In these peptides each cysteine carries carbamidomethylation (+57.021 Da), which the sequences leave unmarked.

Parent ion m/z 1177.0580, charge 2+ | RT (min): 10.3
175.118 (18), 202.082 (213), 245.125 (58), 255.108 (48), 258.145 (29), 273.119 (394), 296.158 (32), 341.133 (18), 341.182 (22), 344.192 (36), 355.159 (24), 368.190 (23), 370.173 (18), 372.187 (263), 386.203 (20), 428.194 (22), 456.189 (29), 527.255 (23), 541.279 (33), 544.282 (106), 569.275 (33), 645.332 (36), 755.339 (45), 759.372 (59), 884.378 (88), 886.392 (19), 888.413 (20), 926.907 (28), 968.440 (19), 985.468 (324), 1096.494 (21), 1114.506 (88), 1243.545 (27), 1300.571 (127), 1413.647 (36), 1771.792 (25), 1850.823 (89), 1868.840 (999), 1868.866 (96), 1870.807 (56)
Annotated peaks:
mz,ion
175.118,y1 +R
544.282,y5
645.332,y6 +T
759.372,y7 +N
888.413,y8 +E
985.468,y9 +P
1114.506,y10 +E
1243.545,y11 +E
1300.571,y12 +G
1413.647,y13 +L
1771.792,y16 +PTC
886.392,y16^2
1868.840,y17 +P
202.082,b2 +NS
273.119,b3 +A
372.187,b4 +V
527.255,y5-NH3
968.440,y9-NH3
1096.494,y10-H2O
1850.823,y17-H2O
255.108,b3-H2O
355.159,b4-NH3
245.125,a3
344.192,a4
258.145,int(SAV)
296.158,int(PPT)
370.173,int(PANS)
456.189,int(PPTC)
569.275,int(PPTCL)
Potential peptides:
1) NSAVLPPTCLGEEPENTPANSR - secure
Elemental formula: C97H157N29O37S; Mass error: -0.1 ppm

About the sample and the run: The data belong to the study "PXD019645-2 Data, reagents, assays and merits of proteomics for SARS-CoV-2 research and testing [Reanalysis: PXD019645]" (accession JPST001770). The digesting enzyme was trypsin. What were the spectra measured on? Orbitrap Fusion Lumos.